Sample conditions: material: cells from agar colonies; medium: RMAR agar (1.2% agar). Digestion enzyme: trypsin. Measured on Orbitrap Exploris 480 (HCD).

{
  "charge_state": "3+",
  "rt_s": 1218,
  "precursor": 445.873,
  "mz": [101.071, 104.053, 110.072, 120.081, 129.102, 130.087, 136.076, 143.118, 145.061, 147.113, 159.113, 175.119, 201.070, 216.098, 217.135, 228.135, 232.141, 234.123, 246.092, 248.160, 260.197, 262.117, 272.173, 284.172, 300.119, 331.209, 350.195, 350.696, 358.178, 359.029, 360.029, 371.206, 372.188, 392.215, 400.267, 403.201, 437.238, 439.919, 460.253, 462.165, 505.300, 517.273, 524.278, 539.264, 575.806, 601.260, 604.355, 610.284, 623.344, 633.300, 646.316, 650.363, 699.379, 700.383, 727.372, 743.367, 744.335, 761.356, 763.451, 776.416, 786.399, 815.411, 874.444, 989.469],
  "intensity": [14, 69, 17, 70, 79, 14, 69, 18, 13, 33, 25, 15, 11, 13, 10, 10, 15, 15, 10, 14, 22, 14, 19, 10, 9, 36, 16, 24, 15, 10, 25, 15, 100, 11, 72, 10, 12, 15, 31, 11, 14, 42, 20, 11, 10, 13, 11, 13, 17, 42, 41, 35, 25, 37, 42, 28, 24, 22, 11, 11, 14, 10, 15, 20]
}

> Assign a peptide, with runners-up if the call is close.
  MNTDLQDFSHK: very high

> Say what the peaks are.
immonium Q 101.071, immonium M 104.053, immonium H 110.072, immonium F 120.081, y1-H2O 129.102, y1-NH3 130.087, y1 147.113, b2 246.092, y2 284.172, y3 371.206, b4 462.165, y5 633.300, y6-NH3 744.335, y6 761.356, y7 874.444, y8 989.469

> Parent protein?
Galactose-1-phosphate uridylyltransferase (Celly_2360, F0RGX4, Cellulophaga lytica), residues 1 to 11.

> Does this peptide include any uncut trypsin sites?
Count: 0.

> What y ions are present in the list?
y1, y2, y3, y5, y6, y7 and y8.

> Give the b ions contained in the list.
b2 and b4.